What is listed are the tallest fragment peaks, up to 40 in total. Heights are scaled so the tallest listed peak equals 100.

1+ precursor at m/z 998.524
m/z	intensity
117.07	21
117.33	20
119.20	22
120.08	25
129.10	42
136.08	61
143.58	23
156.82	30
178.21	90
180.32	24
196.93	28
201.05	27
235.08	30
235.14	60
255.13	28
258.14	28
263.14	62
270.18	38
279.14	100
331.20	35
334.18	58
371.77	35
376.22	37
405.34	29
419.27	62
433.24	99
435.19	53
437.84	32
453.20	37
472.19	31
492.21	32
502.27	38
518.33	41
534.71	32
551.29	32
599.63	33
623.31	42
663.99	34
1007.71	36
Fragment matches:
m/z 279.14: y2+
m/z 453.20: y4+
m/z 623.31: y6+
m/z 263.14: b2+
m/z 376.22: b3+
m/z 433.24: b4+
m/z 435.19: y4-H2O+
m/z 235.14: a2+
m/z 258.14: int GLS
m/z 334.18: int YLG
m/z 136.08: imm(Y)
Proposed sequence: VYLGLSSM(ox)L - secure, 99%
Mods: oxidation on M8 | Formula: C45H75N9O14S | Monoisotopic mass: 997.5154 Da | Bonds covered: 5 of 8 | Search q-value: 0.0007 | Taxon: Homo sapiens | Stretches of unproven order: V1-Y2, M8-L9

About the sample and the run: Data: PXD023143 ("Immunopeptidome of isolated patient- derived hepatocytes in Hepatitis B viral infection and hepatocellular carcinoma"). Organism of origin: Homo sapiens. Experimental condition: extract: HLA-I bound peptides (immunoprecipitation). Protease treatment was omitted before the peptides were measured. The fragmentation method was HCD, and the measurements were made on Orbitrap Fusion Lumos.